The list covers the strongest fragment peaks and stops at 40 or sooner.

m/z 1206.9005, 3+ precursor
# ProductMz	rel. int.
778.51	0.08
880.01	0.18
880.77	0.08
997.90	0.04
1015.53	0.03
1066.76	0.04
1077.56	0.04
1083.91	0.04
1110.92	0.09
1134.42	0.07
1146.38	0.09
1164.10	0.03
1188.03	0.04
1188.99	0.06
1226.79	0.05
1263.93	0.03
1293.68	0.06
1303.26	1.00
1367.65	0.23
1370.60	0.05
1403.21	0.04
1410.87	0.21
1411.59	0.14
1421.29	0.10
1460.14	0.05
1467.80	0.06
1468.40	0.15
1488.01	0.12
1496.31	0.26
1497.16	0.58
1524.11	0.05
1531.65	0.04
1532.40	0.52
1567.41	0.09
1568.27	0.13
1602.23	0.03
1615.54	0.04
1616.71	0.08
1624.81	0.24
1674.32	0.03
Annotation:
y24^2+ 1303.26
y28^2+ 1497.16
y29^2+ 1532.40
y31^2+ 1624.81
y25^2+ 1367.65
y26^2+ 1410.87
y16^2+ 880.01
y27^2+ 1468.40
y28-H2O^2+ or y28-NH3^2+ 1488.01
b27^2+ 1421.29
y20^2+ 1110.92
y21^2+ 1146.38
y30^2+ 1567.41
y8 778.51
b16-H2O 1467.80
y12 1226.79
b23-H2O^2+ 1188.03
Leading candidate: VTAVNAAGNSEPSEASN[Deamidated]FISC[Carbamidomethyl]REPSYTPGPPSAPR
Match probability: 0.65
Could also be: nothing close
Neutral mass: 3617.680 Da

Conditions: Derived from Mus musculus. Digestion: trypsin. Tandem mass spectra were obtained on LTQ Orbitrap Elite by means of CID fragmentation. Expect fragment mass errors of up to 0.5 m/z.